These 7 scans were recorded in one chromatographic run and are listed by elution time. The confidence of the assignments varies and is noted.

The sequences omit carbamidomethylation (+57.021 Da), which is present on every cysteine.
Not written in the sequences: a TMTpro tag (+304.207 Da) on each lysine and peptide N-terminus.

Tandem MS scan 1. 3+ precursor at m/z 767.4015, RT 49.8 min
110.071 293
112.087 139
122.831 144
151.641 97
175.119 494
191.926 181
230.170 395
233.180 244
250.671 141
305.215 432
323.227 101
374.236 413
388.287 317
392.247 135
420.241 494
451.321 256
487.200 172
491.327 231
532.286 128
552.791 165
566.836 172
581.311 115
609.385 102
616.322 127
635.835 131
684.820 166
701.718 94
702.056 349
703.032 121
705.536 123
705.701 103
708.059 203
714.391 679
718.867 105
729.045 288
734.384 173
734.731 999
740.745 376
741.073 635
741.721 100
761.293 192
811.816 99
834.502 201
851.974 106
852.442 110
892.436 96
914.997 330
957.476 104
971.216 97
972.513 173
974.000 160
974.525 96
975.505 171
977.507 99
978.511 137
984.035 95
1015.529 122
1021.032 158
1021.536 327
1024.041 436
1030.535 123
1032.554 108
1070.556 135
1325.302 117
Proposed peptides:
1. S(+79.97)PNKDIQDSPQNLR [strong]
Monoisotopic mass: 2299.1819 Da
Explained intensity: 18%
From protein: AT-rich interactive domain-containing protein 5A (Arid5a, Q3U108)
Assigned peaks:
112.09	R-NH3 immonium
175.12	y1
305.22	intact tag
566.84	b5-H3PO4++
714.39	y6
915.00	y13++
957.48	y8
1070.56	y9

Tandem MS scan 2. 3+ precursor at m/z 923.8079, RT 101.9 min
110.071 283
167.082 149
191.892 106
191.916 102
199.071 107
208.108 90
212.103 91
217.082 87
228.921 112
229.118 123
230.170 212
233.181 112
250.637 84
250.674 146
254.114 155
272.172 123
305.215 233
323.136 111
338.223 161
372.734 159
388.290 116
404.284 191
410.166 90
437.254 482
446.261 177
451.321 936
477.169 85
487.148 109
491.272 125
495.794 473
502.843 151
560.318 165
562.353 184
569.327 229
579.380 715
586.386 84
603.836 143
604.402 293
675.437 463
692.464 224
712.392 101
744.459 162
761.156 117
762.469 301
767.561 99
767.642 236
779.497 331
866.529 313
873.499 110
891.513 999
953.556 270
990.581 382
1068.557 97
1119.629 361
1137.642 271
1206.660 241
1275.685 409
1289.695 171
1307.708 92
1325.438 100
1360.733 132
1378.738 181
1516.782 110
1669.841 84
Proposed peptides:
1. VSIASEVESTASS(+79.97)PSSSSLQK [strong]
2. VSIASEVESTAS(+79.97)SPSSSSLQK [very weak]
Monoisotopic mass: 2768.3978 Da
Explained intensity: 62%
From protein: Copper-transporting ATPase 1 (Atp7a, Q64430)
Assigned peaks, assuming the first:
199.07	int(SE-H2O)
217.08	int(SE)
229.12	int(EV)
305.22	intact tag
338.22	y3-NH3++
404.28	b1
451.32	y1
560.32	y8-H2O++
562.35	y2-NH3
569.33	y8++
579.38	y2
586.39	b3-H2O
603.84	y9-H3PO4++
604.40	b3
675.44	b4
692.46	y3
744.46	b5-H2O
762.47	b5
779.50	y4
866.53	y5
873.50	b6-H2O
891.51	b6
953.56	y6
990.58	b7
1119.63	b8
1137.64	y8
1206.66	b9
1289.70	b10-H2O
1307.71	b10
1360.73	b11-H2O
1378.74	b11

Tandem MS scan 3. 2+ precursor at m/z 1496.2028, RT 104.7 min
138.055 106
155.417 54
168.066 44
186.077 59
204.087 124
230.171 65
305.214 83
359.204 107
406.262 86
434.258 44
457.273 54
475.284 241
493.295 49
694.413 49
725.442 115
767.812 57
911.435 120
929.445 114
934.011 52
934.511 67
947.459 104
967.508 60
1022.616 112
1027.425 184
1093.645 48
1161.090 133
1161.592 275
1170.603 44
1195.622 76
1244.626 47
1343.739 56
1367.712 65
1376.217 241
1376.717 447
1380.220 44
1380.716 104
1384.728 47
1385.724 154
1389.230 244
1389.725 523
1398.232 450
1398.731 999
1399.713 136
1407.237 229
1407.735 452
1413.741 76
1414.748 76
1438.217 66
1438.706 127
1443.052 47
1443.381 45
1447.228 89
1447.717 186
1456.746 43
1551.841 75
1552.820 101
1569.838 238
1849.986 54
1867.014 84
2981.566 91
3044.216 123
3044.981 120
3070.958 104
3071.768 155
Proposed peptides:
1. TS(+79.97)PCQS(+79.97)PTVPEYSAPSLPIRPSR [strong]
Monoisotopic mass: 2990.3935 Da
Explained intensity: 25%
From protein: Synaptojanin-1 (Synj1, Q8CHC4)
Assigned peaks:
305.21	intact tag
359.20	y3
406.26	b1
475.28	b2-H3PO4
725.44	y6
934.01	y17++
934.51	y17++ isotope
1022.62	y9
1027.43	b6-H3PO4
1093.65	y10
1161.09	y21-H3PO4++
1161.59	y21-H3PO4++ isotope
1343.74	y12
1447.23	p-H3PO4++
1551.84	y14-H2O
1552.82	y14-NH3
1569.84	y14
1849.99	y17-NH3
1867.01	y17

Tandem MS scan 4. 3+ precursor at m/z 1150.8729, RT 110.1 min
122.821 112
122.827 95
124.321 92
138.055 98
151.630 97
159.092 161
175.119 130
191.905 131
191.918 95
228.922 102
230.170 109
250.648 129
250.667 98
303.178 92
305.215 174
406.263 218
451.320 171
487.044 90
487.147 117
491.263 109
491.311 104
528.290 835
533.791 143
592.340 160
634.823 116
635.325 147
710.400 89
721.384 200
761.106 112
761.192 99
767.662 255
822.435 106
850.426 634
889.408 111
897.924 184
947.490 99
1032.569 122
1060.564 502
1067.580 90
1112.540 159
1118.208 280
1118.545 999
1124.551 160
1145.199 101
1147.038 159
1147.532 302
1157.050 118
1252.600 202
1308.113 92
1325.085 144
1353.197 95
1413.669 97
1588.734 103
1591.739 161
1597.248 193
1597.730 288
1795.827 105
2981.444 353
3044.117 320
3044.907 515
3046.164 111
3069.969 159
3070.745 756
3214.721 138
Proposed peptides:
1. TWEEPIPSWQPENADSDEARLS(+79.97)PQAGR [very strong]
Monoisotopic mass: 3449.5850 Da
Explained intensity: 46%
From protein: Protein FAM13A (Fam13a, Q8BGI4)
Assigned peaks:
159.09	W immonium
175.12	y1
303.18	y3
305.22	intact tag
406.26	b1
528.29	y5
533.79	y10-H3PO4++
592.34	b2
634.82	y12-H3PO4++
635.33	y12-H3PO4++ isotope
710.40	y7-H3PO4
721.38	b3
822.44	a4
850.43	b4
897.92	y17-H3PO4++
1032.57	a6
1060.56	b6
1118.21	p-H3PO4+++
1118.55	p-H3PO4+++ isotope
1145.20	p-NH3+++
1147.04	y21-H3PO4++
1147.53	y10-NH3

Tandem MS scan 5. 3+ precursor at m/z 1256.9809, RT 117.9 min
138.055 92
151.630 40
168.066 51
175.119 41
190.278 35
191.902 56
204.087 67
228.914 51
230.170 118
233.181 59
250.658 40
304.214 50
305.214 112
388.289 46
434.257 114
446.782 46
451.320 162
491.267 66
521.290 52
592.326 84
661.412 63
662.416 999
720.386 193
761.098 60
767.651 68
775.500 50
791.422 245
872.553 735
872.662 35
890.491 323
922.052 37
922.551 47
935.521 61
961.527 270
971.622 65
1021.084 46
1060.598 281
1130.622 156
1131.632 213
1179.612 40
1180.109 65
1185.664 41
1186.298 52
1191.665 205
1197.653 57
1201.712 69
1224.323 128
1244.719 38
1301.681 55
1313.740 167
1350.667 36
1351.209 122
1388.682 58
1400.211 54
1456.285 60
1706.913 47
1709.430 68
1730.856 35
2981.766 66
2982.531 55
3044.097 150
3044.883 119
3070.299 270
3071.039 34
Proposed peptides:
1. ESAQAVAVALS(+79.97)PKESS(+79.97)EDTEVPLPNK [weak]
2. ESAQAVAVALS(+79.97)PKES(+79.97)SEDTEVPLPNK [weak]
From protein: Protein SON (Son, Q9QX47)
Assigned peaks, assuming the first:
305.21	intact tag
434.26	b1
451.32	y1
521.29	b2
592.33	b3
662.42	y3
720.39	b4
775.50	y4
791.42	b5
872.55	y5
890.49	b6
922.05	b13-H3PO4++
922.55	b13-H3PO4++ isotope
961.53	b7
971.62	y6
1060.60	b8
1130.62	y15-H3PO4++
1131.63	b9
1179.61	y15++
1180.11	y15++ isotope
1201.71	y8
1224.32	p-H3PO4+++
1244.72	b10
1313.74	b11-H3PO4
1350.67	b20-H3PO4++
1400.21	b21-H3PO4++

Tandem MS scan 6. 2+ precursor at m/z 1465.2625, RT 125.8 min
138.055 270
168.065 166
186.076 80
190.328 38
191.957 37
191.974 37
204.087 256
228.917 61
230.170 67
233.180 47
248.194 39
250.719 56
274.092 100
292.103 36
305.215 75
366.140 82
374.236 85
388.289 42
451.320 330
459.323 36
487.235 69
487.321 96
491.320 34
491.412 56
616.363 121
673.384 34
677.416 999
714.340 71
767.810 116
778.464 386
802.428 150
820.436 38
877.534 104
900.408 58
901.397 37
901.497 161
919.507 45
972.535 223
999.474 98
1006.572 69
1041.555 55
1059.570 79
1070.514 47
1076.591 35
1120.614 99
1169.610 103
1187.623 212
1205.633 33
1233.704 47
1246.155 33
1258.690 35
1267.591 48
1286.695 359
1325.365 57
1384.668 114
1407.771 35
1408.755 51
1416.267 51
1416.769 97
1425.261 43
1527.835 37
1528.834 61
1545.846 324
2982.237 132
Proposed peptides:
1. S(+79.97)LEGEVASQVPNTLNEVTPEK [very strong]
Monoisotopic mass: 2928.4978 Da
Explained intensity: 64%
From protein: Reticulon-3 (Rtn3, Q9ES97)
Assigned peaks:
305.22	intact tag
451.32	y1
487.32	b2-H3PO4
616.36	b3-H3PO4
673.38	b4-H3PO4
677.42	y3
714.34	b3
778.46	y4
802.43	b5-H3PO4
877.53	y5
900.41	b5
901.50	b6-H3PO4
972.54	b7-H3PO4
999.47	b6
1006.57	y6
1059.57	b8-H3PO4
1070.51	b7
1120.61	y7
1187.62	b9-H3PO4
1233.70	y8
1267.59	b9-H2O
1286.70	b10-H3PO4
1384.67	b10
1416.27	p-H3PO4++
1416.77	p-H3PO4++ isotope
1527.84	y11-H2O
1528.83	y11-NH3
1545.85	y11

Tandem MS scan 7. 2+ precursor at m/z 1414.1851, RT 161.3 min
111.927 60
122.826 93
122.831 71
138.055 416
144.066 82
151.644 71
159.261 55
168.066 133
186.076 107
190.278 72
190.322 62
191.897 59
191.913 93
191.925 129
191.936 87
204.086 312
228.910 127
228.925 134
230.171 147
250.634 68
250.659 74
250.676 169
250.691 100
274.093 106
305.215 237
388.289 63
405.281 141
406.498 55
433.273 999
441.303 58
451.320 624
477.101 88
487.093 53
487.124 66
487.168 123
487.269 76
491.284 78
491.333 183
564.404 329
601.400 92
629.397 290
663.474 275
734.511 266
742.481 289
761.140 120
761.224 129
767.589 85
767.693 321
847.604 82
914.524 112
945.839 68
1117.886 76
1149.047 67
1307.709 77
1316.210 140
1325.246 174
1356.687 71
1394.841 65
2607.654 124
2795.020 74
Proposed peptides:
1. QPVIGDQNS(+79.97)DS(+79.97)DEMLAVLK [very strong]
Monoisotopic mass: 2826.3409 Da
Explained intensity: 41%
From protein: Transcriptional regulator ATRX (Atrx, Q61687)
Assigned peaks:
305.22	intact tag
405.28	a1
433.27	b1
451.32	y1
564.40	y2
601.40	a3
629.40	b3
663.47	y3
734.51	y4
742.48	b4
914.52	b6

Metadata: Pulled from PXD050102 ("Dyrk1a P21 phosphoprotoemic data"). Sample organism: Mus musculus. The study characterises knock-in mice carrying a human autism-linked Dyrk1a frameshift mutation (I48K) and tests whether early chronic lithium treatment rescues their phenotypes. Whole-brain phospho-proteomes were compared between wild-type and mutant mice, vehicle- or lithium-treated, at postnatal day 21. Only two fraction runs are deposited, so each run likely holds several conditions. Whole brains snap-frozen, trypsin-digested, fractionated by solid-phase extraction; phosphopeptides enriched by site-specific antibody immunoaffinity (protein A beads); LC-MS/MS on Orbitrap Fusion. Experimental condition: material: whole brain; time: postnatal day 21; extract: phosphopeptide immunoaffinity enrichment. Digestion protease: trypsin. Which instrument and fragmentation? Orbitrap Fusion and HCD.